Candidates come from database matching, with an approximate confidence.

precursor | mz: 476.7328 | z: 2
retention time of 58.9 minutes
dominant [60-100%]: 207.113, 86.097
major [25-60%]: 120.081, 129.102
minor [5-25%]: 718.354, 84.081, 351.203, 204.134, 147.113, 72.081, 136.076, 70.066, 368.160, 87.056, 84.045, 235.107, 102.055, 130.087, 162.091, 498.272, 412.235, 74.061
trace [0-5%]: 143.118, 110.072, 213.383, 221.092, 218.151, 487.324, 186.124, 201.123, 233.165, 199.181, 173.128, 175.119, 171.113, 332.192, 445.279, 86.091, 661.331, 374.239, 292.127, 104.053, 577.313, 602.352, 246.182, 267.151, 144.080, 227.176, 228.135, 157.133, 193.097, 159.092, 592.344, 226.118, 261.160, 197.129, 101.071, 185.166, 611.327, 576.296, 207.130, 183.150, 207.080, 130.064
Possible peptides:
#1 SFGYFFGK [99%]
Molecular formula: C49H61N9O11
Intensity explained: 58%
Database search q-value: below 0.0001
Precursor neutral mass: 951.451 Da
Order not fixed by the main ion series: S1-F2
Explained peaks: Imm-K-NH3 84.08, Imm-F 120.08, y1-H2O+ 129.10, y1-NH3+ 130.09, Imm-Y 136.08, y1+ 147.11, y2-H2O+ 186.12, int(GY-CO) 193.10, y2+ 204.13, a2+ 207.11, int(GY) 221.09, b2+ 235.11, b3+ 292.13, y3+ 351.20, int(FGY) 368.16, y4+ 498.27, y5+ 661.33, y6+ 718.35

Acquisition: Taxon: Maribacter sp. MAR_2009_72. The sample: strain: MAR_2009_72 (DSM 29384); material: cells; medium: HaHa_100V with 0.3 g/L casamino acids; treatment: galactose; dose: 2 g/L; time: harvest at OD600 0.25. Proteins were subjected to digestion with trypsin. Instrument: Q Exactive HF; fragmentation: HCD.